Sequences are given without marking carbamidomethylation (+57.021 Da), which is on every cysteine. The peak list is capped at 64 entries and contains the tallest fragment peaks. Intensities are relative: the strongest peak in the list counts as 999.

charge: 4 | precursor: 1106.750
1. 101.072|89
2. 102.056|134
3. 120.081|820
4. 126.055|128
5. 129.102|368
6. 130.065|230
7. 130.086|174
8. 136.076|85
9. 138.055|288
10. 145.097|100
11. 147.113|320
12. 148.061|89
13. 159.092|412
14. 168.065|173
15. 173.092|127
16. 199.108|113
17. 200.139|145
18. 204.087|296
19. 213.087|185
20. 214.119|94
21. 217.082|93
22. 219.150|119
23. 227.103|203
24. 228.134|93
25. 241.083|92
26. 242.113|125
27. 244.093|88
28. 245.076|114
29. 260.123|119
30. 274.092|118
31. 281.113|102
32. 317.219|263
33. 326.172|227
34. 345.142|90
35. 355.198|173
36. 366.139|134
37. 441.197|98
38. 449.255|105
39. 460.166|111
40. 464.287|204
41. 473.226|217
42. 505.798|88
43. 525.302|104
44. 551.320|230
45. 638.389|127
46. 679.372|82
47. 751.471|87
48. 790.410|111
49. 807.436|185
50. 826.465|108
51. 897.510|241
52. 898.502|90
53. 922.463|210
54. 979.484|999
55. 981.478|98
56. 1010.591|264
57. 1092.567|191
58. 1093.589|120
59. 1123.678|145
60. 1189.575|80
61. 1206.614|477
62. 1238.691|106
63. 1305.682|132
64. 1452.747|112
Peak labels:
m/z 147.113: y1
m/z 317.219: y3
m/z 464.287: y4
m/z 551.320: y5
m/z 679.372: y6
m/z 807.436: y7
m/z 922.463: y8
m/z 979.484: y9
m/z 1092.567: y10
m/z 1206.614: y11
m/z 1305.682: y12
m/z 1452.747: y13
m/z 173.092: b2
m/z 260.123: b3
m/z 826.465: b8
m/z 897.510: b9
m/z 449.255: b9²⁺
m/z 1010.591: b10
m/z 505.798: b10²⁺
m/z 1123.678: b11
m/z 1238.691: b12
m/z 129.102: y1-H2O
m/z 130.086: y1-NH3
m/z 790.410: y7-NH3
m/z 1189.575: y11-NH3
m/z 242.113: b3-H2O
m/z 355.198: b4-H2O
m/z 145.097: a2
m/z 199.108: PE-CO internal
m/z 200.139: NL-CO internal
m/z 214.119: VN internal
m/z 217.082: DT internal
m/z 227.103: PE internal
m/z 228.134: NL internal
m/z 244.093: QD internal
m/z 326.172: PEV internal
m/z 345.142: DTQ internal
m/z 460.166: DTQD internal
m/z 101.072: Q immonium
m/z 102.056: E immonium
m/z 120.081: F immonium
m/z 159.092: W immonium
Possible peptides:
1) TASIKPEVALLDTQDMENMS[Phospho]DDDGWEFVNLGDQQSFGIK | 0.60
2) TASIKPEVALLDT[Phospho]QDMENMSDDDGWEFVNLGDQQSFGIK | 0.40
The doubt is over which residue is modified.
Neutral mass: 4422.971 Da

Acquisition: Sample species: Homo sapiens. The sample: health: multiple myeloma; strain: AMO-1; extract: phosphopeptide enrichment (Fe3+-IMAC). Cleaved with trypsin. The instrument in this experiment was Q Exactive Plus; ions were fragmented by HCD.